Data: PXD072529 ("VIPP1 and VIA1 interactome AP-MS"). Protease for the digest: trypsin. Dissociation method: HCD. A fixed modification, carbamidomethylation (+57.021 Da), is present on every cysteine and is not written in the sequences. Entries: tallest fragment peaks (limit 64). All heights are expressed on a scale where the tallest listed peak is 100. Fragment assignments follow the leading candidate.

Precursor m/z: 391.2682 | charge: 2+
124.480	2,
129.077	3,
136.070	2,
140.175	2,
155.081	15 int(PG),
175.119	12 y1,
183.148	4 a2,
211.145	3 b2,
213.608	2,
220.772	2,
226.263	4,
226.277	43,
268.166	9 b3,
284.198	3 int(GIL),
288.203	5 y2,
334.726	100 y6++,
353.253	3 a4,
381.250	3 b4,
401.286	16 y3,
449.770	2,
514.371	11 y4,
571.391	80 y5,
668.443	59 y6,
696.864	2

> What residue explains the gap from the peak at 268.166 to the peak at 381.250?
Gap: 113.084 | Match: leucine or isoleucine (L/I) | Residue mass: 113.084

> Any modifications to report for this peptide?
Nope.

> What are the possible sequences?
IPGILIR, probability 0.99

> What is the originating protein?
DNA-directed RNA polymerase subunit beta'' (rpoC2, Q7PCJ6, Chlamydomonas reinhardtii), residues 471 to 477.

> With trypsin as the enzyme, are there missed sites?
No site was missed.